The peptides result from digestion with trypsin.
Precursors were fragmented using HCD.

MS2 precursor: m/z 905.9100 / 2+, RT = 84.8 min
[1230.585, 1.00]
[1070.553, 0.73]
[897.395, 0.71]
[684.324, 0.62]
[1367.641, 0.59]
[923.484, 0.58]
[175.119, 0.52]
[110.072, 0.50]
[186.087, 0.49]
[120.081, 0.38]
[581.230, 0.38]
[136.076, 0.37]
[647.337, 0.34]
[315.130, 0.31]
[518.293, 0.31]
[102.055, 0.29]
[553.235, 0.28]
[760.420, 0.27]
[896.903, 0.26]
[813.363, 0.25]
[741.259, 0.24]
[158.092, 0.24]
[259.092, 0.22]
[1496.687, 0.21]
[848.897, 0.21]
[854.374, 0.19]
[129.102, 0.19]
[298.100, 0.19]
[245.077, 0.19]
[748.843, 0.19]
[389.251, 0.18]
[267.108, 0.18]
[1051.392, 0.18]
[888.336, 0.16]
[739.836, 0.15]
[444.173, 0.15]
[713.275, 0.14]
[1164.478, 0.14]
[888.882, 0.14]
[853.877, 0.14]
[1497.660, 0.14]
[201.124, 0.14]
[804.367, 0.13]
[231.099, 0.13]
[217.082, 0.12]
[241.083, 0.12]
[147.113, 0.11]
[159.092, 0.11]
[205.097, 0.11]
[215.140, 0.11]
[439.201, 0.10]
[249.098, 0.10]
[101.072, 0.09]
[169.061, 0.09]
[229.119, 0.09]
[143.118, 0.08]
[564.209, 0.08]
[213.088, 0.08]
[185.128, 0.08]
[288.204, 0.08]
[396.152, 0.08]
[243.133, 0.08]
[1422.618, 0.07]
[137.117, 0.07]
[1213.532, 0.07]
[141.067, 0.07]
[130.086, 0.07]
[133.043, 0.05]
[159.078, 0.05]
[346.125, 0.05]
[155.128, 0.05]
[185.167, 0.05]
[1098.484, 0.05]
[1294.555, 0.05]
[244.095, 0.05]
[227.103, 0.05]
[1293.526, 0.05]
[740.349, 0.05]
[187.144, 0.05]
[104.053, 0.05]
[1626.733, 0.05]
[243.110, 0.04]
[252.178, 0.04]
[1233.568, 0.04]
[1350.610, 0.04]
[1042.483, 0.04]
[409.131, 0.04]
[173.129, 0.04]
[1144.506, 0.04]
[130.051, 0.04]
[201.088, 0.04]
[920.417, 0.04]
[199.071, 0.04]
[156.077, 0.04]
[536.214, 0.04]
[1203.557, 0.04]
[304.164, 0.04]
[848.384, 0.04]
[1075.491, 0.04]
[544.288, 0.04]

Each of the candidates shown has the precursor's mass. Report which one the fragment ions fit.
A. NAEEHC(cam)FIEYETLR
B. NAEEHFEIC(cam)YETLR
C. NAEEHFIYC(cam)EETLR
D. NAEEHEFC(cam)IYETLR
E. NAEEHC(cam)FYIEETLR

Final answer: E, NAEEHC(cam)FYIEETLR.

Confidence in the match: secure, 99%
Fragment ions:
175.12: y1
288.20: y2
389.25: y3
518.29: y4
647.34: y5
760.42: y6
923.48: y7
1070.55: y8
1230.59: y9
1367.64: y10
684.32: y10²⁺
1496.69: y11
748.84: y11²⁺
813.36: y12²⁺
186.09: b2
315.13: b3
444.17: b4
581.23: b5
741.26: b6
888.34: b7
1051.39: b8
1164.48: b9
1293.53: b10
1350.61: y10-NH3
739.84: y11-H2O²⁺
804.37: y12-H2O²⁺
169.06: b2-NH3
298.10: b3-NH3
564.21: b5-NH3
158.09: a2
553.24: a5
896.90: parent-H2O²⁺
897.40: parent-NH3²⁺
187.14: TL-CO internal
201.09: AE internal
213.09: ET-H2O internal
215.14: TL internal
231.10: ET internal
241.08: EE-H2O internal
243.13: IE internal
249.10: EH-H2O internal
259.09: EE internal
267.11: EH internal
396.15: EEH internal
102.06: imm. E
110.07: imm. H
120.08: imm. F
133.04: imm. C(cam)
136.08: imm. Y